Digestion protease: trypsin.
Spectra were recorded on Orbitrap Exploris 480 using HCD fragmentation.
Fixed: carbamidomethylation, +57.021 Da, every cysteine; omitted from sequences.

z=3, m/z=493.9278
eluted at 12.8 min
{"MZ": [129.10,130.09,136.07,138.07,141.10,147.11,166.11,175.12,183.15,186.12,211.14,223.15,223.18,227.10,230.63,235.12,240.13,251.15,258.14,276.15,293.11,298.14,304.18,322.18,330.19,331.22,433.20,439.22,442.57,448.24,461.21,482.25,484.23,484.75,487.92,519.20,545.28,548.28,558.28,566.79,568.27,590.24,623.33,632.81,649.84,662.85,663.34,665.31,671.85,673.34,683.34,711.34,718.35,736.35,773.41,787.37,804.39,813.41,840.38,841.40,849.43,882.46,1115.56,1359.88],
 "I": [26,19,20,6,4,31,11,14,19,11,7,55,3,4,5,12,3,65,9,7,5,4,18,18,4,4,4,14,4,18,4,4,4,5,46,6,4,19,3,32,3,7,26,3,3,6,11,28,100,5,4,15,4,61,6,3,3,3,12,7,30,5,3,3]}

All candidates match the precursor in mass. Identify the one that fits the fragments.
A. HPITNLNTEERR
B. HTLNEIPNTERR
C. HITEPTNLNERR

A. Counting the matched b and y ions gives 9 for A, 6 for B and 6 for C.

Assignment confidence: firm, 99%
Marked peaks:
175.12	y1
331.22	y2
166.11	y2(2+)
230.63	y3(2+)
804.39	y6
566.79	y9(2+)
623.33	y10(2+)
671.85	y11(2+)
448.24	y11(3+)
235.12	b2
787.37	y6-17
558.28	y9-17(2+)
662.85	y11-18(2+)
663.34	y11-17(2+)
330.19	b3-18
545.28	b5-18
487.92	p-18(3+)